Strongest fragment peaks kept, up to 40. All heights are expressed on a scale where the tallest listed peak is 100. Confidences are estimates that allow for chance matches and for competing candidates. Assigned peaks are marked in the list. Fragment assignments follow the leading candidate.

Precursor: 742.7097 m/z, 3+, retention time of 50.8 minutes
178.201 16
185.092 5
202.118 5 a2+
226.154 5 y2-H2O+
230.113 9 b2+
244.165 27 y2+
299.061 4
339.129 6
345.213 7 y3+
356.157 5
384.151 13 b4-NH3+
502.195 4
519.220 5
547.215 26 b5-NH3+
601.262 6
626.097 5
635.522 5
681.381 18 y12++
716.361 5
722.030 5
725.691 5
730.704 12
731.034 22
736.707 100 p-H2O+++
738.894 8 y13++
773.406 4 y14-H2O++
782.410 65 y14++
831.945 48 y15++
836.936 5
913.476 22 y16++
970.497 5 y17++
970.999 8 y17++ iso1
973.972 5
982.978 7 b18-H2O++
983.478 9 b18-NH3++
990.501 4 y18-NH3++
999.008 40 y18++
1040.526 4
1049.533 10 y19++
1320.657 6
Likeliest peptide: QTGNYVSDAFNRAKETVTPK
Estimated confidence: very strong, 99%
Formula: C96H152N28O33
Theoretical neutral mass: 2225.1077 Da
Precursor mass error: -0.2 ppm
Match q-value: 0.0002
Residues whose order the peaks leave open: A9-V17, P19-K20

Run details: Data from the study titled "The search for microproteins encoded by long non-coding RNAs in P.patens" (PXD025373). Material from Physcomitrium patens was analysed. Conditions of this sample: material: gametophore; extract: endogenous peptides. A protease was not used on the sample before the peptides were measured. Measured on Q Exactive HF (HCD).